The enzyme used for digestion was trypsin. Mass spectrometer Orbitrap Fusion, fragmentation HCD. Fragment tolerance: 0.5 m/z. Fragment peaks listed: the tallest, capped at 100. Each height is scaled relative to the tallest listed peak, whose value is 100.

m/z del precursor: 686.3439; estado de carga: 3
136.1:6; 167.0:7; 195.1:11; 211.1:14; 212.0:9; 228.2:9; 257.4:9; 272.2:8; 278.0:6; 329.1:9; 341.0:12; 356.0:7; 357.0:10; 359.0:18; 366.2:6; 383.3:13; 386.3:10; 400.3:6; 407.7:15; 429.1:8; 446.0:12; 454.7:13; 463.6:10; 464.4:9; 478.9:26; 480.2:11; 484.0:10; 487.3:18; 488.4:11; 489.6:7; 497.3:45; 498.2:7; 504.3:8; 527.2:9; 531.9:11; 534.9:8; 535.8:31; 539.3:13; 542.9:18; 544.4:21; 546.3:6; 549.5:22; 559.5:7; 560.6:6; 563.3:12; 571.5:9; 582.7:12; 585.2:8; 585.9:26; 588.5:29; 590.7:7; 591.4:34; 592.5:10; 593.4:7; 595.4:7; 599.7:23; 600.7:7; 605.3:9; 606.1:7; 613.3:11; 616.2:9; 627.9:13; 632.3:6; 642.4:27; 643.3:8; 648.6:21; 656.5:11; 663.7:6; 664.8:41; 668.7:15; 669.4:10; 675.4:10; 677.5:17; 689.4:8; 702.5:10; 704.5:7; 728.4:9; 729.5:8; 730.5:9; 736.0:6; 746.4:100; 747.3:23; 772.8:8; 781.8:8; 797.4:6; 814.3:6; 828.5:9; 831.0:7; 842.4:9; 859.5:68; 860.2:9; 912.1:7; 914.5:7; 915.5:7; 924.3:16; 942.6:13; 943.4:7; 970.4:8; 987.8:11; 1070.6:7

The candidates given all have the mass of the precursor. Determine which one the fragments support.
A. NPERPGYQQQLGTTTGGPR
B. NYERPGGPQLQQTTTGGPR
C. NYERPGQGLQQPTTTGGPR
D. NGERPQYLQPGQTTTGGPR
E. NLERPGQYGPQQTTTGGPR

A

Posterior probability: 0.99
Marked peaks:
  272.2 y2
  329.1 y3
  386.3 y4
  487.3 y5
  588.5 y6
  689.4 y7
  746.4 y8
  497.3 b4
  814.3 b7
  1070.6 b9
  535.8 b9++
  656.5 b11++
  195.1 b2-NH3
  797.4 b7-NH3
  136.1 imm(Y)
  498.2 b4 13C
  747.3 y8 13C